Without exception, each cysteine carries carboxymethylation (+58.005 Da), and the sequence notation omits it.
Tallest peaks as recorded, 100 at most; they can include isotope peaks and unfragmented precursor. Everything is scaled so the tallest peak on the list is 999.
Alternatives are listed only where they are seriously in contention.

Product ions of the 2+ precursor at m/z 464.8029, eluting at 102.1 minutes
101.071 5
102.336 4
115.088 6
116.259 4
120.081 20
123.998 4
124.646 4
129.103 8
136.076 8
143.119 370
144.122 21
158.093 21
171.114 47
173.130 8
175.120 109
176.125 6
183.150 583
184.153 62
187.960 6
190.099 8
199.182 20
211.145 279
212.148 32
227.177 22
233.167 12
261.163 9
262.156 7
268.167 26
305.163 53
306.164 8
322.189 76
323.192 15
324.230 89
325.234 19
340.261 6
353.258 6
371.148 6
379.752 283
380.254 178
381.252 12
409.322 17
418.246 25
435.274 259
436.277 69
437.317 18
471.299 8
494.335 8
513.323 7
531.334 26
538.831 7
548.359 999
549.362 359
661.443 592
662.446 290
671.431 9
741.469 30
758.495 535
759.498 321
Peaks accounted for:
548.359	y4+
661.443	y5+
183.150	internal LP-CO
758.495	y6+
143.119	a2+
549.362	y4+ 13C
759.498	y6+ 13C
662.446	y5+ 13C
379.752	y6++
211.145	internal LP
435.274	y3+
380.254	y6++ 13C
175.120	y1+
324.230	internal LPL
322.189	y2+
436.277	y3+ 13C
184.153	internal LP-CO 13C
305.163	y2-NH3+
171.114	b2+
212.148	internal LP 13C
741.469	y6-NH3+
531.334	y4-NH3+
268.167	b3+
418.246	y3-NH3+
227.177	internal LL
158.093	y1-NH3+
144.122	a2+ 13C
199.182	internal LL-CO
120.081	immonium F
325.234	internal LPL 13C
437.317	internal LPLL
323.192	y2+ 13C
233.167	internal LF-CO
381.252	b4+
261.163	internal LF
494.335	b5+
306.164	y2-NH3+ 13C
340.261	internal LLL
353.258	a4+
176.125	y1+ 13C
Peptide: GLPLLLFR (confidence 0.98)
PTMs: none; Formula: C46H77N11O9; Calculated mass: 927.5906 Da; Error: +0.7 ppm; Cleavages seen: 6 of 7; Precursor neutral mass: 927.591 Da; Order not shown by the fragments: G1-L2

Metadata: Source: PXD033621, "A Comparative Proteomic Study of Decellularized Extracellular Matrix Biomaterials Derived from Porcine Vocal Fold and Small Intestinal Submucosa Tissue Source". Organism(s): Sus scrofa. Sample conditions: material: vocal fold; treatment: decellularized. The protein sample was treated with trypsin for digestion. These spectra were measured on Orbitrap Fusion.